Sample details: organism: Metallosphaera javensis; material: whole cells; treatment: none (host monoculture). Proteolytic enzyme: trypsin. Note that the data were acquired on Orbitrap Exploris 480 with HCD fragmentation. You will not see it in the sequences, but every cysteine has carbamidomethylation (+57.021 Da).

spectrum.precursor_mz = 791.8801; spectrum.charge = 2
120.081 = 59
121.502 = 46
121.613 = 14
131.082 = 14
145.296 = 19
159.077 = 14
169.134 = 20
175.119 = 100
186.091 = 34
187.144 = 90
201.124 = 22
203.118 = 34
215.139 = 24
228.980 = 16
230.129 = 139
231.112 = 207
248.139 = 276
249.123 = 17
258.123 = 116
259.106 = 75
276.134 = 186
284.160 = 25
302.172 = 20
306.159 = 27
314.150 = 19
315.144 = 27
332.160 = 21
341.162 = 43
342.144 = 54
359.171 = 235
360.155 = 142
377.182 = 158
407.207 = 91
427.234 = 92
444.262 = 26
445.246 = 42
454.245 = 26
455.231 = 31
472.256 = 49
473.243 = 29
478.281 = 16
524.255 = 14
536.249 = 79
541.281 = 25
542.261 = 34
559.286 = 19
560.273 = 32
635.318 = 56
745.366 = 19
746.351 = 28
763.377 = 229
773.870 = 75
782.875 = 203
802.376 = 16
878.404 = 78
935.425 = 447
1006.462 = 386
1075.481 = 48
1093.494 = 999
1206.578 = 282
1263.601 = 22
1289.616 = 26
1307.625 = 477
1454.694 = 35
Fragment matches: imm F 120.081; SA-CO internal 131.082; SA internal 159.077; y1 175.119; TI-CO internal 187.144; IS internal 201.124; TI internal 215.139; FT-H2O internal 231.112; a2 248.139; FT internal 249.123; b2-H2O 258.123; b2-NH3 259.106; b2 276.134; TIS-H2O internal 284.160; TIS internal 302.172; y2 306.159; b3-H2O 359.171; b3-NH3 360.155; b3 377.182; y3 407.207; b4-H2O 472.256; b4-NH3 473.243; y4 536.249; b5-H2O 559.286; b5-NH3 560.273; y5 635.318; y6-H2O 745.366; y6-NH3 746.351; y6 763.377; precursor-H2O^2 782.875; b8-H2O 802.376; y7 878.404; y8 935.425; y9 1006.462; y10-H2O 1075.481; y10 1093.494; y11 1206.578; y12-H2O 1289.616; y12 1307.625; y13 1454.694
Assignment: QFTISAGDQVETMR, near certain, 99%
Modifications: none | Theoretical neutral mass: 1581.7457 Da | Error: -0.0 ppm | Explained intensity: 86% | Bond coverage: 13 of 13